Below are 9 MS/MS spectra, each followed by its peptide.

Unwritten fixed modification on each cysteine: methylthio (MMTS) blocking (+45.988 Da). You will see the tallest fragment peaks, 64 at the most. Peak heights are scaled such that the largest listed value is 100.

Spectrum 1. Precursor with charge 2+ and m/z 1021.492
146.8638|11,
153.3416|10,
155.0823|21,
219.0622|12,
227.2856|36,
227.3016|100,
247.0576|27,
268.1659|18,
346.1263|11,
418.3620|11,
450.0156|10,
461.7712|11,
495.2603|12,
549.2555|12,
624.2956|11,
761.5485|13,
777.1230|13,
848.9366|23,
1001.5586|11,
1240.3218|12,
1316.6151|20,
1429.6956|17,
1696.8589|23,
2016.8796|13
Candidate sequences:
#1 CPVPGILYNTNTVESFNK (90%)
Residues whose order the peaks leave open: C1-P2, P4-I6, Y8-V13, S15-K18
Matched peaks: 495.2603 y4, 624.2956 y5, 1316.6151 y11, 1429.6956 y12, 1696.8589 y15, 848.9366 y15++, 247.0576 b2, 346.1263 b3, 219.0622 a2, 268.1659 PGI internal

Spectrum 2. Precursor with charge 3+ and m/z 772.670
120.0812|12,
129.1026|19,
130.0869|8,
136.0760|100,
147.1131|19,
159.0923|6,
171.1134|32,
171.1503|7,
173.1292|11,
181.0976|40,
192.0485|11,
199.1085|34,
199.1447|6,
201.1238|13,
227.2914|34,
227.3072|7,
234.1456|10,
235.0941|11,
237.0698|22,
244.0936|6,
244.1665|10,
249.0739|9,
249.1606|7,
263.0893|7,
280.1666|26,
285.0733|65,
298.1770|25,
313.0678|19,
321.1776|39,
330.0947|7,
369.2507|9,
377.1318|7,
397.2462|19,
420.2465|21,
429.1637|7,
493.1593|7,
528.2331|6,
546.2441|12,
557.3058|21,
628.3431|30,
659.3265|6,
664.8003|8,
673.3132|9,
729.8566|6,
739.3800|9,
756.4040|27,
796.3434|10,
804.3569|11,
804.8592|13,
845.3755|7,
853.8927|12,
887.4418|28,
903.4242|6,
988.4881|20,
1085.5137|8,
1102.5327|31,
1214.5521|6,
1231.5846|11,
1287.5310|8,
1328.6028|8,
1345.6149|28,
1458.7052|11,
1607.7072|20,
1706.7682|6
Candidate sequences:
#1 YCPTVVCLNENTMQAHVSSK (99%)
Residues whose order the peaks leave open: Y1-C2, P3-T4
Matched peaks: 147.1131 y1, 234.1456 y2, 321.1776 y3, 420.2465 y4, 557.3058 y5, 628.3431 y6, 756.4040 y7, 887.4418 y8, 988.4881 y9, 1102.5327 y10, 1231.5846 y11, 1345.6149 y12, 673.3132 y12++, 1458.7052 y13, 729.8566 y13++, 1607.7072 y14, 804.3569 y14++, 1706.7682 y15, 853.8927 y15++, 903.4242 y16++, 313.0678 b2, 129.1026 y1-H2O, 130.0869 y1-NH3, 739.3800 y7-NH3, 1085.5137 y10-NH3, 1214.5521 y11-NH3, 1328.6028 y12-NH3, 664.8003 y12-NH3++, 845.3755 y15-NH3++, 493.1593 b4-H2O, 285.0733 a2, 171.1134 PT-CO internal, 171.1503 VV-CO internal, 173.1292 TV-CO internal, 181.0976 PT-H2O internal, 199.1085 PT internal, 199.1447 VV internal, 201.1238 TV internal, 235.0941 CL-CO internal, 244.0936 NE internal, 249.0739 VC internal, 263.0893 CL internal, 280.1666 PTV-H2O internal, 298.1770 PTV internal, 377.1318 CLN internal, 397.2462 PTVV internal, 546.2441 PTVVC internal, 659.3265 PTVVCL internal, 136.0760 Y immonium, 804.8592 y14++ 13C

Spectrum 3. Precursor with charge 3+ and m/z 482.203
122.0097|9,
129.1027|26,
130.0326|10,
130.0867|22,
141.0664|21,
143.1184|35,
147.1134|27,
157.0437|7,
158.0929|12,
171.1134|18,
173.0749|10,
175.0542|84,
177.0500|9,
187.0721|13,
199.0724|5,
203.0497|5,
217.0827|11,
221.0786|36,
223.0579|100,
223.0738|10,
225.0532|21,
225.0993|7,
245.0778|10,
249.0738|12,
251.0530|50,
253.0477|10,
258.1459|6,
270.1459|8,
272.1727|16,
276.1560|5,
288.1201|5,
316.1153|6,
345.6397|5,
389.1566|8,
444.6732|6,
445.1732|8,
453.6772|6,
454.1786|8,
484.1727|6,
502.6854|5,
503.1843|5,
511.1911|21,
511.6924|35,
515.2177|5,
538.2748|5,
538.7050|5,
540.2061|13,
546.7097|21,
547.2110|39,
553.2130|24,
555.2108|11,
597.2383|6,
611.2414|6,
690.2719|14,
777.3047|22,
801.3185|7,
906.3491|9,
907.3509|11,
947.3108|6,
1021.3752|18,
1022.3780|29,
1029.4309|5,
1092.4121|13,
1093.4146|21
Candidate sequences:
#1 NATEDLNCHEPR (90%)
Residues whose order the peaks leave open: N1-E4, D5-L6, N7-C8, H9-E10, P11-R12
Matched peaks: 272.1727 y2, 538.2748 y4, 801.3185 y6, 1029.4309 y8, 515.2177 y8++, 158.0929 a2

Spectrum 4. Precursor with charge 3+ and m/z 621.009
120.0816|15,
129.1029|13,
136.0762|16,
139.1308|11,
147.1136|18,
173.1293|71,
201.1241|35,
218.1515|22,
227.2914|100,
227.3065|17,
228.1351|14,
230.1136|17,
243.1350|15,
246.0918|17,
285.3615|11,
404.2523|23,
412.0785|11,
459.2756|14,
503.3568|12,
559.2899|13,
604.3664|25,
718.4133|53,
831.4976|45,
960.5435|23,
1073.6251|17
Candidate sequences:
#1 SLMNLTQLELNSLSVAK (99%)
Residues whose order the peaks leave open: S1-L2, M3-L5, T6-Q7, S12-L13, S14-V15
Matched peaks: 147.1136 y1, 218.1515 y2, 404.2523 y4, 604.3664 y6, 718.4133 y7, 831.4976 y8, 960.5435 y9, 1073.6251 y10, 201.1241 b2, 559.2899 b5, 129.1029 y1-H2O, 173.1293 a2, 228.1351 NL internal, 230.1136 TQ internal, 243.1350 LE internal, 246.0918 MN internal

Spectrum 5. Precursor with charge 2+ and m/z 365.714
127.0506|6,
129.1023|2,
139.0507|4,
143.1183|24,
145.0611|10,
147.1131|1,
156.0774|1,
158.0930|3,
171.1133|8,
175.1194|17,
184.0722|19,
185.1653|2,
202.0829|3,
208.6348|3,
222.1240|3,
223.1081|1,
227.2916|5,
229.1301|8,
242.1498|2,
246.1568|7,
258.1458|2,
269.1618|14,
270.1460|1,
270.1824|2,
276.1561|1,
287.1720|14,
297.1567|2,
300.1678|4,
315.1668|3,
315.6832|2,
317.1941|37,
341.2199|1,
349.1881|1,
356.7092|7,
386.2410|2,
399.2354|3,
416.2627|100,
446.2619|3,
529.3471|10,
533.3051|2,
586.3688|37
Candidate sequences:
#1 GSGIVAAR (99%)
Residues whose order the peaks leave open: G1-S2
Matched peaks: 175.1194 y1, 246.1568 y2, 317.1941 y3, 416.2627 y4, 208.6348 y4++, 529.3471 y5, 586.3688 y6, 145.0611 b2, 202.0829 b3, 315.1668 b4, 158.0930 y1-NH3, 229.1301 y2-NH3, 300.1678 y3-NH3, 399.2354 y4-NH3, 127.0506 b2-H2O, 184.0722 b3-H2O, 297.1567 b4-H2O, 287.1720 a4, 356.7092 prec-H2O++, 143.1183 GI-CO internal, 171.1133 GI internal, 242.1498 VAA internal, 258.1458 SGI internal, 270.1824 GIV internal, 341.2199 GIVA internal

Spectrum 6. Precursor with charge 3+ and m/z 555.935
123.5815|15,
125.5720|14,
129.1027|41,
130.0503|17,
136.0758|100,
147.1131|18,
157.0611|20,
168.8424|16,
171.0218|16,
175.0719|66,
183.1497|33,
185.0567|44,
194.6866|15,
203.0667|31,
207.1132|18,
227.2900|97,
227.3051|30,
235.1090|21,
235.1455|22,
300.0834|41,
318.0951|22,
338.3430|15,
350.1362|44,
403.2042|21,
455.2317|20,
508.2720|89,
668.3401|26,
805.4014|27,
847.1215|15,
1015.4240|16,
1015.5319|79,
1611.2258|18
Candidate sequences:
#1 DSDAYVPLHFSTWK (90%)
Residues whose order the peaks leave open: D1-S2, A4-V6, P7-L8, F10-W13
Matched peaks: 147.1131 y1, 668.3401 y5, 805.4014 y6, 403.2042 y6++, 1015.5319 y8, 508.2720 y8++, 203.0667 b2, 318.0951 b3, 129.1027 y1-H2O, 185.0567 b2-H2O, 300.0834 b3-H2O, 175.0719 a2, 207.1132 AY-CO internal, 235.1090 AY internal, 350.1362 DAY internal, 136.0758 Y immonium

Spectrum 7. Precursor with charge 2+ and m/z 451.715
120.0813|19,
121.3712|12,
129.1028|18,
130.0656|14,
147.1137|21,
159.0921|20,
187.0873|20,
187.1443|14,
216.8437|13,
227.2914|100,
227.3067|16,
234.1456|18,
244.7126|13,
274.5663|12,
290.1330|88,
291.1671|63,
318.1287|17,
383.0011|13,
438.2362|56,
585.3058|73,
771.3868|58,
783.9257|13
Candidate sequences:
#1 MWFFGSK (99%)
Residues whose order the peaks leave open: none
Matched peaks: 147.1137 y1, 234.1456 y2, 291.1671 y3, 438.2362 y4, 585.3058 y5, 771.3868 y6, 318.1287 b2, 129.1028 y1-H2O, 290.1330 a2, 120.0813 F immonium, 159.0921 W immonium

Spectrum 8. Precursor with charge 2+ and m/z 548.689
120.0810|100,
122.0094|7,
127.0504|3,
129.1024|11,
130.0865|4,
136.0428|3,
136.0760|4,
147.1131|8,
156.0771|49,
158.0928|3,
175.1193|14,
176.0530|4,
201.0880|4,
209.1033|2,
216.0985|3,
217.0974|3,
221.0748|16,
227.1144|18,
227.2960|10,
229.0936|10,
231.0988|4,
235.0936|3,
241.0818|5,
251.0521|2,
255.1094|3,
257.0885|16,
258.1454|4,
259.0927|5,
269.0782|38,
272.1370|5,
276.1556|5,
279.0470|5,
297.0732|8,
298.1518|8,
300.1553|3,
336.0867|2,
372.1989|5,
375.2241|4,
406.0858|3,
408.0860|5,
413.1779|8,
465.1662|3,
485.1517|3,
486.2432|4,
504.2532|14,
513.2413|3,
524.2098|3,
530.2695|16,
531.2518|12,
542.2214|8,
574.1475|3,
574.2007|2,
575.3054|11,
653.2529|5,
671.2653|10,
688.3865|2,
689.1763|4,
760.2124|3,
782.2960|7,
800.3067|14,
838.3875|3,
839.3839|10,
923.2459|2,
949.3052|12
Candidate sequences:
#1 FCEEEDAAH (99%)
Residues whose order the peaks leave open: none
Matched peaks: 156.0771 y1, 227.1144 y2, 298.1518 y3, 413.1779 y4, 542.2214 y5, 671.2653 y6, 800.3067 y7, 949.3052 y8, 297.0732 b2, 209.1033 y2-H2O, 524.2098 y5-H2O, 653.2529 y6-H2O, 782.2960 y7-H2O, 269.0782 a2, 231.0988 EE-CO internal, 241.0818 EE-H2O internal, 251.0521 CE-CO internal, 259.0927 EE internal, 279.0470 CE internal, 120.0810 F immonium

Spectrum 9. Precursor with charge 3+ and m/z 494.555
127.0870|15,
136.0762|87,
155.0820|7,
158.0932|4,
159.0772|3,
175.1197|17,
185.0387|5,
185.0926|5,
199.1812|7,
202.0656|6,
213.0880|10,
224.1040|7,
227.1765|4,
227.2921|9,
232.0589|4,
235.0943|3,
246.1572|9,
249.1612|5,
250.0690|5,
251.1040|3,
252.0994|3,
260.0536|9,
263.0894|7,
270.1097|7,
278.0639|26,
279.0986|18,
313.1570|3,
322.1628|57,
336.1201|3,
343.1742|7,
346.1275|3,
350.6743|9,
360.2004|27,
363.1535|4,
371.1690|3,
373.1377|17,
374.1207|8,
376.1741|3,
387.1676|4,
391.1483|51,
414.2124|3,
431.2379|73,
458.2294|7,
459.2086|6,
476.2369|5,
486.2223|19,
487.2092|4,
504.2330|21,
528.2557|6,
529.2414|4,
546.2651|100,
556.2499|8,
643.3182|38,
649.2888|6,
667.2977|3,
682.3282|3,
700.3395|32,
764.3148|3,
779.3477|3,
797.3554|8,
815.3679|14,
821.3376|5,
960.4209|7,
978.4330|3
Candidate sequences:
#1 QCLIYDGPDANAR (99%)
Residues whose order the peaks leave open: Q1-C2
Matched peaks: 175.1197 y1, 246.1572 y2, 360.2004 y3, 431.2379 y4, 546.2651 y5, 643.3182 y6, 322.1628 y6++, 700.3395 y7, 350.6743 y7++, 815.3679 y8, 978.4330 y9, 278.0639 b2, 391.1483 b3, 504.2330 b4, 667.2977 b5, 158.0932 y1-NH3, 343.1742 y3-NH3, 414.2124 y4-NH3, 528.2557 y5-H2O, 529.2414 y5-NH3, 313.1570 y6-H2O++, 682.3282 y7-H2O, 797.3554 y8-H2O, 960.4209 y9-H2O, 260.0536 b2-H2O, 373.1377 b3-H2O, 374.1207 b3-NH3, 486.2223 b4-H2O, 487.2092 b4-NH3, 649.2888 b5-H2O, 764.3148 b6-H2O, 821.3376 b7-H2O, 250.0690 a2, 363.1535 a3, 476.2369 a4, 127.0870 GP-CO internal, 155.0820 GP internal, 185.0926 PD-CO internal, 199.1812 LI-CO internal, 213.0880 PD internal, 227.1765 LI internal, 235.0943 CL-CO internal, 251.1040 YD-CO internal, 263.0894 CL internal, 270.1097 DGP internal, 279.0986 YD internal, 336.1201 YDG internal, 376.1741 CLI internal, 136.0762 Y immonium

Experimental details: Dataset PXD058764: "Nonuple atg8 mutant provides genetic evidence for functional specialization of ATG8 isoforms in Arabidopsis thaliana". Derived from Arabidopsis thaliana. Conditions of this sample: strain: Col-0; material: seedlings, 7-day-old; extract: streptavidin pull-down of biotinylated proteins, on-bead trypsin digest. The protease used was trypsin. Spectra were recorded on Orbitrap Exploris 480 using HCD fragmentation.